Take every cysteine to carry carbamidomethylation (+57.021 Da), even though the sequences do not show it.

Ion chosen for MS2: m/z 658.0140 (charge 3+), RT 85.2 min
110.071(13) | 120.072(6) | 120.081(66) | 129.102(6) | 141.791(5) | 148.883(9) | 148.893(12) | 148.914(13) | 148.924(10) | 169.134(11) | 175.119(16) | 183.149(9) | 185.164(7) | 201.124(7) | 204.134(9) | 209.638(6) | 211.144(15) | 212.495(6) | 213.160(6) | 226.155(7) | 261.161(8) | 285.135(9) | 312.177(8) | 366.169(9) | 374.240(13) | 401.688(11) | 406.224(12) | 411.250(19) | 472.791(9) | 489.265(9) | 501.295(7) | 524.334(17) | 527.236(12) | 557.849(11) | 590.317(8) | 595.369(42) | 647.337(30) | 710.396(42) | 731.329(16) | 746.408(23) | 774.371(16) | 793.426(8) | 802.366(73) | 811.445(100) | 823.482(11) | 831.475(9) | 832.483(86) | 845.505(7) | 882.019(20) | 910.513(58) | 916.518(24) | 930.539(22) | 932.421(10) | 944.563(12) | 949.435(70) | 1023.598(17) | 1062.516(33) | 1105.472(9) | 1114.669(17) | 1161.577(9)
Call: HFNQFGAFLVTDALVHR
Assignment confidence: 0.99
Chemical formula: C92H134N26O23 | Calculated monoisotopic mass: 1971.0115 Da | Mass error: +4.4 ppm | Intensity explained: 60% | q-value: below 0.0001 | Organism: Toxoplasma gondii | Neutral mass: 1971.020 Da | Order taken from the database: H1-F2, N3-Q4, F5-G6
Fragment ions:
110.071(13) <Imm-H> | 120.072(6) <unassigned> | 120.081(66) <Imm-F> | 129.102(6) <unassigned> | 141.791(5) <unassigned> | 148.883(9) <unassigned> | 148.893(12) <unassigned> | 148.914(13) <unassigned> | 148.924(10) <unassigned> | 169.134(11) <unassigned> | 175.119(16) <y1+> | 183.149(9) <unassigned> | 185.164(7) <int(LV-CO)> | 201.124(7) <int(VT)> | 204.134(9) <unassigned> | 209.638(6) <unassigned> | 211.144(15) <unassigned> | 212.495(6) <unassigned> | 213.160(6) <int(LV)> | 226.155(7) <unassigned> | 261.161(8) <int(FL)> | 285.135(9) <b2+> | 312.177(8) <y2+> | 366.169(9) <b6++> | 374.240(13) <unassigned> | 401.688(11) <b7++> | 406.224(12) <y7++> | 411.250(19) <y3+> | 472.791(9) <unassigned> | 489.265(9) <unassigned> | 501.295(7) <unassigned> | 524.334(17) <y4+> | 527.236(12) <b4+> | 557.849(11) <unassigned> | 590.317(8) <unassigned> | 595.369(42) <y5+> | 647.337(30) <unassigned> | 710.396(42) <y6+> | 731.329(16) <b6+> | 746.408(23) <unassigned> | 774.371(16) <a7+> | 793.426(8) <y7-H2O+> | 802.366(73) <b7+> | 811.445(100) <y7+> | 823.482(11) <unassigned> | 831.475(9) <unassigned> | 832.483(86) <unassigned> | 845.505(7) <unassigned> | 882.019(20) <unassigned> | 910.513(58) <y8+> | 916.518(24) <unassigned> | 930.539(22) <unassigned> | 932.421(10) <unassigned> | 944.563(12) <unassigned> | 949.435(70) <b8+> | 1023.598(17) <y9+> | 1062.516(33) <b9+> | 1105.472(9) <unassigned> | 1114.669(17) <unassigned> | 1161.577(9) <b10+>

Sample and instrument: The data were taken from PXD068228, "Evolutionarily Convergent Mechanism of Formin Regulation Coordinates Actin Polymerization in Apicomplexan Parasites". Species: Toxoplasma gondii ME49. Experimental condition: strain: ME49; extract: in-gel tryptic digest. Peptides were produced with trypsin as the protease. Tandem mass spectra were obtained on Orbitrap Eclipse.